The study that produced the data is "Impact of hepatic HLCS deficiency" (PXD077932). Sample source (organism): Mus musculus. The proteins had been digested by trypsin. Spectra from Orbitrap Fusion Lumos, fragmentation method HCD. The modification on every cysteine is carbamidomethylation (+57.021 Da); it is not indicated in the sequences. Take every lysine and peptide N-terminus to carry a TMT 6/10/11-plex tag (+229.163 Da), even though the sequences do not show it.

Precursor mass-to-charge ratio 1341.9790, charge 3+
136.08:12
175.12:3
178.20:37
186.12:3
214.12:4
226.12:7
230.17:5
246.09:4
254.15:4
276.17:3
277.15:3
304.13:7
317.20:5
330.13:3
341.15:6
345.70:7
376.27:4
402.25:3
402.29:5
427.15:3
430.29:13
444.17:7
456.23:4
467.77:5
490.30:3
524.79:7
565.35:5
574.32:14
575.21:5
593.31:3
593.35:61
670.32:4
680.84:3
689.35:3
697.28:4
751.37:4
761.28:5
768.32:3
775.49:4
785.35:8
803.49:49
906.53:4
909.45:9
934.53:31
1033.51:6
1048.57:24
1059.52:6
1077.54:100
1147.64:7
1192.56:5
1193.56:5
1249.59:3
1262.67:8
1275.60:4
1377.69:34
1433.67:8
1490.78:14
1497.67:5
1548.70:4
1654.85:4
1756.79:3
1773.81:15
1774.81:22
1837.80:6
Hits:
#1 SLYPLMNVDDLYGTLYVPQDGTM(+15.99)DPAGTCTTLTR - 99%
Mods: oxidation on M23
Elemental formula: C172[13C]4H276N41[15N]O59S3
Error: -0.1 ppm
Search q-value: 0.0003
Taxon: Mus musculus
Order taken from the database: P4-L5, Y12-V17, P18-D20, G21-M23, P25-A26, G27-T28, C29-T30, T31-L32
Fragment matches:
imm. Y: 136.08
y1: 175.12
y3-H2O++: 186.12
internal-NV: 214.12
internal-PQ: 226.12
cleaved tag: 230.17
internal-MN: 246.09
y2: 276.17
internal-LY: 277.15
b1: 317.20
internal-VDD: 330.13
internal-PQD: 341.15
a2: 402.29
b2: 430.29
internal-NVDD: 444.17
internal-PLMN: 456.23
y4: 490.30
a3: 565.35
y5-NH3: 574.32
b3: 593.35
internal-PLMNVD: 670.32
y6: 751.37
a5: 775.49
b5: 803.49
a6: 906.53
y8: 909.45
b6: 934.53
b7: 1048.57
y10-H2O: 1059.52
y10: 1077.54
b8: 1147.64
y11: 1192.56
y11 isotope: 1193.56
b9: 1262.67
y12-CH4SO: 1275.60
b10: 1377.69
y14-CH4SO: 1433.67
b11: 1490.78
y14: 1497.67
y15-CH4SO: 1548.70
y17-CH4SO: 1773.81
y17-CH4SO isotope: 1774.81
y17: 1837.80